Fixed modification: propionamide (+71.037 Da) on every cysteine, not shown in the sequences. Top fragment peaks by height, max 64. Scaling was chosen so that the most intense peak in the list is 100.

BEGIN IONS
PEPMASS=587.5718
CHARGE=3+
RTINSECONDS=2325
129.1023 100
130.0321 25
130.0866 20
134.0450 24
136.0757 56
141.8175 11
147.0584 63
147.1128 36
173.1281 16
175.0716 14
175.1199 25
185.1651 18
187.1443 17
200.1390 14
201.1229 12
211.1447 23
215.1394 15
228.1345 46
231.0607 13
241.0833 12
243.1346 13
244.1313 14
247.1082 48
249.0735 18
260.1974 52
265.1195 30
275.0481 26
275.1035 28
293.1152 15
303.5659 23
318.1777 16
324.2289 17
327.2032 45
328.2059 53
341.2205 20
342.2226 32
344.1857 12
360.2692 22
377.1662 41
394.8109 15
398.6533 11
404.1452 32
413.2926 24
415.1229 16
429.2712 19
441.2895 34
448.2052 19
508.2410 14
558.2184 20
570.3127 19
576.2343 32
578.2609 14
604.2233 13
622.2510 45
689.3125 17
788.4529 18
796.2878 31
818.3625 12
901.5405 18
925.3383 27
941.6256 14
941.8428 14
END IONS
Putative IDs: {"EYEATLEECCAKDD": 0.99}
Modifications: only the fixed ones | Elemental formula: C71H109N17O31S2 | Calculated monoisotopic mass: 1759.6917 Da | Bond coverage: 8 of 13 | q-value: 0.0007 | From protein: Albumin (ALB, P02769) | Order not shown by the fragments: E1-Y2, E3-E7
Fragment ions: 136.0757 = imm Y, 622.2510 = y5, 377.1662 = y3, 404.1452 = b3-H2O, 576.2343 = b5-H2O, 796.2878 = y6, 265.1195 = a2, 275.1035 = b2-H2O, 925.3383 = y7, 134.0450 = y1, 448.2052 = y4, 249.0735 = y2, 689.3125 = b6-H2O, 293.1152 = b2, 231.0607 = y2-H2O, 818.3625 = b7-H2O, 398.6533 = y6^2

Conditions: The material is from Bos taurus. Protein cleavage by trypsin. Acquired on Q Exactive HF.